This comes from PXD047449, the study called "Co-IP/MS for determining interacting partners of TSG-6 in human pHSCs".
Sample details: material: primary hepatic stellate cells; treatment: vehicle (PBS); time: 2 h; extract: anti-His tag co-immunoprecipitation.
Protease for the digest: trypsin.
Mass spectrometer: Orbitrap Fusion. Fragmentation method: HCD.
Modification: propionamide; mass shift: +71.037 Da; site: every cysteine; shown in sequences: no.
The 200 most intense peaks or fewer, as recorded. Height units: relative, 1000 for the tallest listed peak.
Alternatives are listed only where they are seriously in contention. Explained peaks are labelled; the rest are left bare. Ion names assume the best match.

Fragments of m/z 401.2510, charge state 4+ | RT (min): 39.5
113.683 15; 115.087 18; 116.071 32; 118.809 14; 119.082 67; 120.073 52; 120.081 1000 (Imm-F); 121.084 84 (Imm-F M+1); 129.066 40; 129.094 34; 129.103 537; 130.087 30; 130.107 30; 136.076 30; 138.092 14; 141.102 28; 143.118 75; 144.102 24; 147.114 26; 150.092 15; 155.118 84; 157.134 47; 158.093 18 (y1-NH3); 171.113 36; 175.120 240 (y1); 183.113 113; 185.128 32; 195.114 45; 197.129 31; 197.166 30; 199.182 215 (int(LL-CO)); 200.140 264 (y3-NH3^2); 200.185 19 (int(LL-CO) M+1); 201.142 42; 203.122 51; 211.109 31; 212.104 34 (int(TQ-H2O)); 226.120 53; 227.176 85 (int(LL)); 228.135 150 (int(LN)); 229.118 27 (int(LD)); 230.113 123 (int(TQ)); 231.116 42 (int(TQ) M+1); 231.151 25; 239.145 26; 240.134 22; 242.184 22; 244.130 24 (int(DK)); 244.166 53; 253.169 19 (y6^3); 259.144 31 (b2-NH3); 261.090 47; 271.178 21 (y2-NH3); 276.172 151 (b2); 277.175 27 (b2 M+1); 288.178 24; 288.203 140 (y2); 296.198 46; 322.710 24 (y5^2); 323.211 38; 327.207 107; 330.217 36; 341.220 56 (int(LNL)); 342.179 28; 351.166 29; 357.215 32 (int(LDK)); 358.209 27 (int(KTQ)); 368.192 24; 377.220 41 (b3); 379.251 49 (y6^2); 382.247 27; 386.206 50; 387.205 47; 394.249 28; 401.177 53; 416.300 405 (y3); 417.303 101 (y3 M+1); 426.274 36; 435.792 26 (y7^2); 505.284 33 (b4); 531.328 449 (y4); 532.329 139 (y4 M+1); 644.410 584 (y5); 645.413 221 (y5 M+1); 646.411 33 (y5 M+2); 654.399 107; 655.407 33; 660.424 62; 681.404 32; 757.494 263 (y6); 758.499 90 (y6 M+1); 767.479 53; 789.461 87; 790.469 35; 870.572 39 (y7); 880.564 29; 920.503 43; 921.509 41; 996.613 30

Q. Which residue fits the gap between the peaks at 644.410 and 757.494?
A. The distance between the peaks is 113.084, which fits the residue mass of leucine or isoleucine (L/I), 113.084.

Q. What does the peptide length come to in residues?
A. 13 residues in total.

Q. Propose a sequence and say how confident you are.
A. FKTQLNLLLDKLR - 99%

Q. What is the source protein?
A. Unconventional myosin-VI (MYO6, Q9UM54), residues 647 to 659.

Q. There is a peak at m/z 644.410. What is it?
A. The ion observed at m/z 644.410 is y5. It represents the last 5 residues (LDKLR), charge 1+.

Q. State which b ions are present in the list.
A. b2, b3 and b4.

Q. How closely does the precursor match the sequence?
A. Error +5.3 ppm vs. calculated m/z 401.2489.